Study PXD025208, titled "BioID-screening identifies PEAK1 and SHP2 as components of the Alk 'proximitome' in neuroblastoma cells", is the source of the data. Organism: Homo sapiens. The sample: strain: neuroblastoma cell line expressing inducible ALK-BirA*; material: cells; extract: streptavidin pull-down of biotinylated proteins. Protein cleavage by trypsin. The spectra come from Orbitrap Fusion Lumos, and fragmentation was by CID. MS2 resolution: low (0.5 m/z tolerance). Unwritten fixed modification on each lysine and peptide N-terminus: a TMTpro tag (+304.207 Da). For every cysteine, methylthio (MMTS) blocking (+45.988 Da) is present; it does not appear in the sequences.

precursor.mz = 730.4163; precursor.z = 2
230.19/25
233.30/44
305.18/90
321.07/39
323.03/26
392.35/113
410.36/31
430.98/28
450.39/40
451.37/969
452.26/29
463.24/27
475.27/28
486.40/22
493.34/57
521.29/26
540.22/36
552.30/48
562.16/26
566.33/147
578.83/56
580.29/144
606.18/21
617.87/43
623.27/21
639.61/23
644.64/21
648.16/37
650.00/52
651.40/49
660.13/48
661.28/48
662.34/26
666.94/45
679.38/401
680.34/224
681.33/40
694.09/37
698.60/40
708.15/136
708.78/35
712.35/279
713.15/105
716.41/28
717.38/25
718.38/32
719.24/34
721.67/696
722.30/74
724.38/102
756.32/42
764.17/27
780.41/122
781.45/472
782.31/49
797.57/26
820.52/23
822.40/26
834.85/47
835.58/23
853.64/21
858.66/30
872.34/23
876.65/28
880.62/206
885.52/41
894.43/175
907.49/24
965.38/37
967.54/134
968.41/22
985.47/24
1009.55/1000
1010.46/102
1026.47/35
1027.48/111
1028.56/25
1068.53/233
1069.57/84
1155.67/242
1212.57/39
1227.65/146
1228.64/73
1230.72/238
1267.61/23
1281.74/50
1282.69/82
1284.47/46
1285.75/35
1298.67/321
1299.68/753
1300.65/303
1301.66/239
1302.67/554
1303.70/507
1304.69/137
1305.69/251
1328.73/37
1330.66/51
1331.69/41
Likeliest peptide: STSVTNDK [0.99]
Modified residues: only the fixed ones
Chemical formula: C49[13C]14H108N12[15N]4O22
Mass error: +0.4 ppm
Protein's organism: Homo sapiens
Precursor neutral mass: 1458.818 Da
Residues the ladder does not order: none
Fragment matches:
| m/z | ion |
|---|---|
| 451.37 | y1 |
| 566.33 | y2 |
| 680.34 | y3 |
| 781.45 | y4 |
| 880.62 | y5 |
| 967.54 | y6 |
| 1068.53 | y7 |
| 392.35 | b1 |
| 493.34 | b2 |
| 580.29 | b3 |
| 679.38 | b4 |
| 780.41 | b5 |
| 894.43 | b6 |
| 1009.55 | b7 |
| 475.27 | b2-H2O |
| 661.28 | b4-H2O |
| 552.30 | a3 |
| 651.40 | a4 |
| 721.67 | precursor-H2O++ |
| 452.26 | y1 isotope |
| 681.33 | y3 isotope |
| 782.31 | y4 isotope |
| 968.41 | y6 isotope |
| 1010.46 | b7 isotope |
| 1069.57 | y7 isotope |